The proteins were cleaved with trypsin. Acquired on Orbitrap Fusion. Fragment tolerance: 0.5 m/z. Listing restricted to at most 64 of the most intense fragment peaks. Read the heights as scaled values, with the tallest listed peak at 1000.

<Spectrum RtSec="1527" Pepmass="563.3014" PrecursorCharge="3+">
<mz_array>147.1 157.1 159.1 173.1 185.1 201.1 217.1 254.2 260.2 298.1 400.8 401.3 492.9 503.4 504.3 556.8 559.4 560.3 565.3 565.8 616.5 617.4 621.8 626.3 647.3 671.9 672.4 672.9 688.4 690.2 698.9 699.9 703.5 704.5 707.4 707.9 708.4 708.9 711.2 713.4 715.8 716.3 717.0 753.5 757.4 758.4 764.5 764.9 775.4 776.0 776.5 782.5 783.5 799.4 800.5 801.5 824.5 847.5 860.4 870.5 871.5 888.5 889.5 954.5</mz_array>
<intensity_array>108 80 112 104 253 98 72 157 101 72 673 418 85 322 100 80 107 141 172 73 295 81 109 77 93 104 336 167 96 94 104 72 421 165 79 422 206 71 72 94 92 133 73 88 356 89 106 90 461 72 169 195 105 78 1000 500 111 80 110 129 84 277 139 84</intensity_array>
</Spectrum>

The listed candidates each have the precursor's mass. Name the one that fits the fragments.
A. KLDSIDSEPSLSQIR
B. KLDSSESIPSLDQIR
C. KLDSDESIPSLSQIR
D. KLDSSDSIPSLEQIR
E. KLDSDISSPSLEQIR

Answer: C

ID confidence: 0.99
Peak labels:
mz,ion
800.5,y7
400.8,y7^2+
801.5,y7 isotope
775.4,b7
703.5,y6
757.4,b14^2+
503.4,y4
616.5,y5
888.5,b8
782.5,y7-H2O
565.3,y10^2+
704.5,y6 isotope
889.5,b8 isotope
559.4,b5
783.5,y7-H2O isotope
504.3,y4 isotope
688.4,b6
617.4,y5 isotope